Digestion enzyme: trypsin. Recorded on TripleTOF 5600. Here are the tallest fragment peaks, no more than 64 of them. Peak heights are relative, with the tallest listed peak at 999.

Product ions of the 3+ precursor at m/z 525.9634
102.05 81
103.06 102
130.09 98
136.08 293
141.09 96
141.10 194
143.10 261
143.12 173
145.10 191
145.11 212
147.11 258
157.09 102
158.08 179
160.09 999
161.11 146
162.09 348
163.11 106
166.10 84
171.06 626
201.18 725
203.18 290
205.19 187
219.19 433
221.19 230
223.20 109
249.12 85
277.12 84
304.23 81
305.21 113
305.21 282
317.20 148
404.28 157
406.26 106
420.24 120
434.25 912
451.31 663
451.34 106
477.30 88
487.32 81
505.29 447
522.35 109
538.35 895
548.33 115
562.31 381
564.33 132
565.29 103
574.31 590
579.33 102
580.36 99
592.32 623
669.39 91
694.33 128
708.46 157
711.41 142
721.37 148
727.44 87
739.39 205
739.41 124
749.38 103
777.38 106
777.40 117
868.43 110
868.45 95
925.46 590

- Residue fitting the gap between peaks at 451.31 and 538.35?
  For a gap of 87.04, the match is serine (S), with residue mass 87.03.

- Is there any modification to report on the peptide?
  Yes, namely an iTRAQ 8-plex tag on the N-terminus and an iTRAQ 8-plex tag on K9.

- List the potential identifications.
  #1 (itraq8)-EASFEGISK(itraq8) [near certain]

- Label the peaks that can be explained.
  b1 (434.25) | y2 (538.35) | y1 (451.31) | b3 (592.32) | b3-H2O (574.31) | b6 (925.46) | b2 (505.29) | whole tag (305.21) | b4 (739.39) | y4 (708.46) | b4-H2O (721.37) | a3 (564.33) | b5 (868.43) | a1 (406.26) | a2 (477.30) | E immonium (102.05)